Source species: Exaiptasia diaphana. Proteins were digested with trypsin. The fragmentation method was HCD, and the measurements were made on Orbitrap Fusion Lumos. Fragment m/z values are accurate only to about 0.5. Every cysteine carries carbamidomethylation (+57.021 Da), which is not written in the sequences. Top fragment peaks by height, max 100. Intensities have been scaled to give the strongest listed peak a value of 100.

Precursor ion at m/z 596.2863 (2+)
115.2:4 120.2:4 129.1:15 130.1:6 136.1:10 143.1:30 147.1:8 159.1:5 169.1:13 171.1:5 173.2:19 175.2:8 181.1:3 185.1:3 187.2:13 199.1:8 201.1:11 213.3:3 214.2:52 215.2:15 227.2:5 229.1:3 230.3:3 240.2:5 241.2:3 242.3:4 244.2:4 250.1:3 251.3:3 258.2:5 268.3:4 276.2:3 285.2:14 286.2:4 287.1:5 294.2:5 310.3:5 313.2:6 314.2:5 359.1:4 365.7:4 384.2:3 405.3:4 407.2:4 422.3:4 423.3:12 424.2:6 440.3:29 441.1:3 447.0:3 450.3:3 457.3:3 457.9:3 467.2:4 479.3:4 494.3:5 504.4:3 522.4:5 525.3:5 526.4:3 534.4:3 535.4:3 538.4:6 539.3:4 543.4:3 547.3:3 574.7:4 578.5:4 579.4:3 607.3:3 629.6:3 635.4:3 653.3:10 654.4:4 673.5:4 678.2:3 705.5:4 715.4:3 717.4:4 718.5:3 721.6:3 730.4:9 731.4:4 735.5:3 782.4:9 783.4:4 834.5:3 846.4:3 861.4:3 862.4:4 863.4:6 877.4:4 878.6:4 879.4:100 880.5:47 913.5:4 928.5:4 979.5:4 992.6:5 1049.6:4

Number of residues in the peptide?
Length: 11 residues.

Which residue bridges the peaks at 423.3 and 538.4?
The step is 115.1; aspartate (D) has residue mass 115.0 and matches it.

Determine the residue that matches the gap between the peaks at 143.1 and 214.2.
The gap amounts to 71.1; the matching residue is alanine (A) at residue mass 71.0.

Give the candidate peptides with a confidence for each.
AAAVPEDDFTR
ID confidence: very high

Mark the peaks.
m/z 879.4: y7
m/z 214.2: b3
m/z 880.5: y7 iso1
m/z 143.1: b2
m/z 440.3: y7^2+
m/z 285.2: a4
m/z 423.3: y3
m/z 653.3: y5
m/z 782.4: y6
m/z 175.2: y1
m/z 313.2: b4
m/z 538.4: y4
m/z 258.2: y2-H2O
m/z 115.2: a2
m/z 862.4: y7-NH3
m/z 120.2: imm F
m/z 783.4: y6 iso1
m/z 1049.6: y9
m/z 405.3: y3-H2O
m/z 635.4: y5-H2O
m/z 276.2: y2
m/z 861.4: y7-H2O

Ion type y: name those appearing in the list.
y1, y2, y3, y4, y5, y6, y7 and y9.

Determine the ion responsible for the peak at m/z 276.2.
m/z 276.2 is labelled y2, which refers to the last 2 residues (TR), charge 1+.

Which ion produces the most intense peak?
The peak at m/z 879.4 is the ion y7, which here means the last 7 residues (PEDDFTR), charge 1+.

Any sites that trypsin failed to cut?
Count: 0.